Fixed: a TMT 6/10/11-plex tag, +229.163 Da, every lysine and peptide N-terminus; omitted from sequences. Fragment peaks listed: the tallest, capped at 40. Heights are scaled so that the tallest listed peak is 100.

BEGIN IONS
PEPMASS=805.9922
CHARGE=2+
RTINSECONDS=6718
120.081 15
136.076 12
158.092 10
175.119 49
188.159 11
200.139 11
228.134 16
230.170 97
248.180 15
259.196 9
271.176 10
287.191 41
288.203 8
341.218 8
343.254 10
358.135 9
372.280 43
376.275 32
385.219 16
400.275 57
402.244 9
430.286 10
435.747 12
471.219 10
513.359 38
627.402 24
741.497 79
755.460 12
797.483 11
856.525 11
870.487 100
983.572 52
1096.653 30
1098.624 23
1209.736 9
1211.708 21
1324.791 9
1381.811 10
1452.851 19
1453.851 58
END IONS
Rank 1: GILNQDLLINLR
Est. probability: 50%
Next best: GILNQDILINLR (50%)
Observed mass: 1609.970 Da
Assigned peaks for the leading candidate:
175.119,y1
288.203,y2
402.244,y3
741.497,y6
856.525,y7
1098.624,y9
1211.708,y10
1324.791,y11
287.191,b1
400.275,b2
513.359,b3
627.402,b4
755.460,b5
870.487,b6
983.572,b7
1096.653,b8
1209.736,b9
158.092,y1-NH3
271.176,y2-NH3
385.219,y3-NH3
259.196,a1
372.280,a2
797.483,prec-NH3^2
200.139,LN-CO internal
228.134,LN internal
341.218,ILN internal
358.135,NQD internal
471.219,LNQD internal
230.170,cleaved tag

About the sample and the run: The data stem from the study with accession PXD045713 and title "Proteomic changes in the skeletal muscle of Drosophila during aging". organism=Drosophila melanogaster. The sample was digested using trypsin. Spectra were acquired by HCD fragmentation; the instrument was Orbitrap Fusion.